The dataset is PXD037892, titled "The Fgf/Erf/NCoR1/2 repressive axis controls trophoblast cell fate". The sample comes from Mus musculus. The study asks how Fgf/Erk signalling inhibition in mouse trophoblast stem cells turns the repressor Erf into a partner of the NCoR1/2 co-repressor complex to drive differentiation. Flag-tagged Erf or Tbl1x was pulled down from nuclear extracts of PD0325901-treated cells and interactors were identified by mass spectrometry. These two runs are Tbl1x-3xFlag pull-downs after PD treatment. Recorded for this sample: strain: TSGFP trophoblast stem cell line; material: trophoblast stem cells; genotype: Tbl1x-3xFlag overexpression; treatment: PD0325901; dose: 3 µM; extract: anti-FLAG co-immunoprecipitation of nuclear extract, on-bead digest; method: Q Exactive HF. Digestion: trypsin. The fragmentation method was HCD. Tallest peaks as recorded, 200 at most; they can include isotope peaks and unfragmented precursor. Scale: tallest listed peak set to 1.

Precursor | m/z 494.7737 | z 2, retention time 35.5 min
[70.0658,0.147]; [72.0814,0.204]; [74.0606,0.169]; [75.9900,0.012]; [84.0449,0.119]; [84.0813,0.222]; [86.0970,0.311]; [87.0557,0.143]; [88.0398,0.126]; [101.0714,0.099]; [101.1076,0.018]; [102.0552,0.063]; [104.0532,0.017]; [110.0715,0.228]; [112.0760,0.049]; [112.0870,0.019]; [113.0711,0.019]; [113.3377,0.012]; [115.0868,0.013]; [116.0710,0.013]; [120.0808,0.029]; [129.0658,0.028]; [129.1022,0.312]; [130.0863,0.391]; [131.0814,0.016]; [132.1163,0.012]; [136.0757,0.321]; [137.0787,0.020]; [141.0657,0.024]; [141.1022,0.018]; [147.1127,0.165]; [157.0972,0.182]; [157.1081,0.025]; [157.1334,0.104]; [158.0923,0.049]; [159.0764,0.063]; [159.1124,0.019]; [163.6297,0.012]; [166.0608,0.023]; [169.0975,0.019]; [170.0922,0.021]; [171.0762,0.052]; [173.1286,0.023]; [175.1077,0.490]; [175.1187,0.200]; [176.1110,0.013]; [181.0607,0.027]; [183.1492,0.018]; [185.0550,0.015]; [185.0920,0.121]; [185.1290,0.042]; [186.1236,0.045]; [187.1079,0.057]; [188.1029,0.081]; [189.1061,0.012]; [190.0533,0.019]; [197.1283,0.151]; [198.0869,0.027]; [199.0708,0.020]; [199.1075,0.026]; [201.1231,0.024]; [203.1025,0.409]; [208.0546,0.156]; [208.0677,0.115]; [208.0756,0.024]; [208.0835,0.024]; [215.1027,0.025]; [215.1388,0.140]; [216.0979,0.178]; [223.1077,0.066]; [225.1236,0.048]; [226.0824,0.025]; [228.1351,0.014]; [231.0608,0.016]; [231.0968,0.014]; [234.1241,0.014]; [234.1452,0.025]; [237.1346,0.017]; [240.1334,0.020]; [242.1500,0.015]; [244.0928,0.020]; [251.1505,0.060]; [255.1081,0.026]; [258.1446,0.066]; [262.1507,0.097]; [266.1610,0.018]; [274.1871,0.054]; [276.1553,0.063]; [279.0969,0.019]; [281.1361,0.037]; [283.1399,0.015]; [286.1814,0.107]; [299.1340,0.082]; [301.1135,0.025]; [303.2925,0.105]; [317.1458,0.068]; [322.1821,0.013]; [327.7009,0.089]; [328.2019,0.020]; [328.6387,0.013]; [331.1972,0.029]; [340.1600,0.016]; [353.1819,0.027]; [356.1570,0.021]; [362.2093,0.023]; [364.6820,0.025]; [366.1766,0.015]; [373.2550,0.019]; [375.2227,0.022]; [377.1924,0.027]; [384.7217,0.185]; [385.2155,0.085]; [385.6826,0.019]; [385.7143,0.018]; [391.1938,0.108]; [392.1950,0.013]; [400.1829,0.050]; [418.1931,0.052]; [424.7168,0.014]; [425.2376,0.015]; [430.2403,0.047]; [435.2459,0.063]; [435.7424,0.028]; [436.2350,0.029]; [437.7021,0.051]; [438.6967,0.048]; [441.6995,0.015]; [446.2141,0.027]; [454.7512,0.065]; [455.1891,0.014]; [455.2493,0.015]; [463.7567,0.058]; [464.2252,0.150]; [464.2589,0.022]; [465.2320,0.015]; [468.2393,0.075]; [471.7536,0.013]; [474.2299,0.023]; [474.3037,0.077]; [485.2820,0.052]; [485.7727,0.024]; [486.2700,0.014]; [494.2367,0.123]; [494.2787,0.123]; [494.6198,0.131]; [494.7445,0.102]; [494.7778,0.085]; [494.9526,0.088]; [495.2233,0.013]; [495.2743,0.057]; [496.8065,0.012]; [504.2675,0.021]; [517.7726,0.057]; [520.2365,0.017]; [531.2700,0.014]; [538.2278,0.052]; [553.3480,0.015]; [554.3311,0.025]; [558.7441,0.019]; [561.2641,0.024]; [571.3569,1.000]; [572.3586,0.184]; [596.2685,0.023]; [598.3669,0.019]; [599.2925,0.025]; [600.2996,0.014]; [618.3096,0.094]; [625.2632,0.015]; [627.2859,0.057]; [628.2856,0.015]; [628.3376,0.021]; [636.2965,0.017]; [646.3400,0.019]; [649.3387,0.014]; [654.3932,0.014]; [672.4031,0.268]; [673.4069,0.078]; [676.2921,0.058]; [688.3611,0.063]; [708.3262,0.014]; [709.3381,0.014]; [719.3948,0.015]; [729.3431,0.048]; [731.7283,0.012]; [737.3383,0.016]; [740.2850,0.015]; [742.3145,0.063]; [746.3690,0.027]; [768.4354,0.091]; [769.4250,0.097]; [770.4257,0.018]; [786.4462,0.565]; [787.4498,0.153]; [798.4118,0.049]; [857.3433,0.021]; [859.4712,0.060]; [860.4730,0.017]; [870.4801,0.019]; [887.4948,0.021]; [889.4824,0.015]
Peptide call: TTNTPTVVR
Match confidence: very strong, 99%
PTMs: none; Elemental formula: C41H73N13O15; Precursor error: -2.1 ppm; Cleavages seen: 8 of 8; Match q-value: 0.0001; Protein: Host cell factor 1 (Hcfc1, Q61191); Location: 1138-1146; Taxon: Mus musculus; Observed mass: 987.533 Da; Stretches of unproven order: none
Ion assignments: 70.0658 imm P | 72.0814 imm V | 74.0606 a1 | 87.0557 imm N | 112.0870 imm R-NH3 | 157.1081 y1-H2O | 158.0923 y1-NH3 | 173.1286 int(TV-CO) | 175.1077 a2 | 175.1187 y1 | 176.1110 a2 iso1 | 185.0920 b2-H2O | 188.1029 int(TN-CO) | 189.1061 int(TN-CO) iso1 | 198.0869 int(TN-H2O) | 199.1075 int(TP) | 201.1231 int(TV) | 203.1025 b2 | 216.0979 int(TN) | 274.1871 y2 | 286.1814 y5++ | 299.1340 b3-H2O | 317.1458 b3 | 327.7009 y6-H2O++ | 328.2019 y6-H2O++ iso1 | 373.2550 y3 | 384.7217 y7-H2O++ | 385.2155 y7-NH3++ | 385.7143 y7-NH3++ iso1 | 400.1829 b4-H2O | 418.1931 b4 | 435.2459 y8-H2O++ | 474.3037 y4 | 485.7727 parent-H2O++ | 486.2700 parent-H2O++ iso1 | 494.7778 parent++ | 553.3480 y5-H2O | 554.3311 y5-NH3 | 571.3569 y5 | 572.3586 y5 iso1 | 654.3932 y6-H2O | 672.4031 y6 | 673.4069 y6 iso1 | 768.4354 y7-H2O | 769.4250 y7-NH3 | 770.4257 y7-NH3 iso1 | 786.4462 y7 | 787.4498 y7 iso1 | 887.4948 y8